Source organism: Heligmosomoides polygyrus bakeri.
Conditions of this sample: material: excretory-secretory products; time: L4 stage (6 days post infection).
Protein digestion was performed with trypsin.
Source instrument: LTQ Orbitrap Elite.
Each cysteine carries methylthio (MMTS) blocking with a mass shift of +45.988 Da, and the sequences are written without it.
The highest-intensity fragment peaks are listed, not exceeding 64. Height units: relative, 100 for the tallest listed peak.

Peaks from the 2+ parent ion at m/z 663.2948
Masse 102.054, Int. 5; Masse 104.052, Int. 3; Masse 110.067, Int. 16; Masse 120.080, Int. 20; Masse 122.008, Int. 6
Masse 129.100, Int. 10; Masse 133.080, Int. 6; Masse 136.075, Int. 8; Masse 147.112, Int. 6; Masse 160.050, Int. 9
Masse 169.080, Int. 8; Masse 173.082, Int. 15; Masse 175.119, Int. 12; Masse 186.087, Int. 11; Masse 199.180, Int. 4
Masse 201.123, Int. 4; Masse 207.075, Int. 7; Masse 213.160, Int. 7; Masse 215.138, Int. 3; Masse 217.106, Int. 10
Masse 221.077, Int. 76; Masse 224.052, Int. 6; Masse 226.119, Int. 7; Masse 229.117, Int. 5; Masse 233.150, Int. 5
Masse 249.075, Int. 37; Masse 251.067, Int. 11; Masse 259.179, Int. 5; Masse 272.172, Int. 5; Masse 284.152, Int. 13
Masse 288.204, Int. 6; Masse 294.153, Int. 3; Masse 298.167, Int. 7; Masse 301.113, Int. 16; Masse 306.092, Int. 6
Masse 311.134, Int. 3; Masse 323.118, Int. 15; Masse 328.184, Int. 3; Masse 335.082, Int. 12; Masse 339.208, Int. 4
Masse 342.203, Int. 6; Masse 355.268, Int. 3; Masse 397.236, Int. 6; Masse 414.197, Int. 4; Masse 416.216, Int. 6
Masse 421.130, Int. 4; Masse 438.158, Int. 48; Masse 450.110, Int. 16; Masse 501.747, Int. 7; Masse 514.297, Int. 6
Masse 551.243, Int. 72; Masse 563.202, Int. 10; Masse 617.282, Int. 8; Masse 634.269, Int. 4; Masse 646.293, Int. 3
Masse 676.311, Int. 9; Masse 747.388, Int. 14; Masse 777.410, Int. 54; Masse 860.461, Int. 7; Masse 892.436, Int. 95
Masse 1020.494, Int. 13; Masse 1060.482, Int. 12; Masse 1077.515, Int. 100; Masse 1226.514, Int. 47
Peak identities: 175.119 y1 +R, 438.158 y3 +NC, 551.243 y4 +I, 777.410 y6 +LL, 892.436 y7 +D, 1020.494 y8 +Q, 1077.515 y9 +G, 1226.514 y10 +C, 249.075 b2 +VC, 306.092 b3 +G, 421.130 y3-NH3, 501.747 y8-H2O++, 1060.482 y9-NH3, 221.077 a2, 186.087 GQ internal, 201.123 DL-CO internal, 229.117 DL internal, 301.113 GQD internal, 335.082 CGQ internal, 342.203 DLL internal, 414.197 GQDL internal, 450.110 CGQD internal
Interpretation: VCGQDLLINCR
Confidence: 99%
Formula: C52H92N16O16S4 | Theoretical neutral mass: 1324.5760 Da | Precursor error: -0.7 ppm | Explained intensity: 68% | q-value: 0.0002 | Source protein: SHSP domain-containing protein (HPBE_LOCUS15379, A0A183G281) | Position in protein: 51-61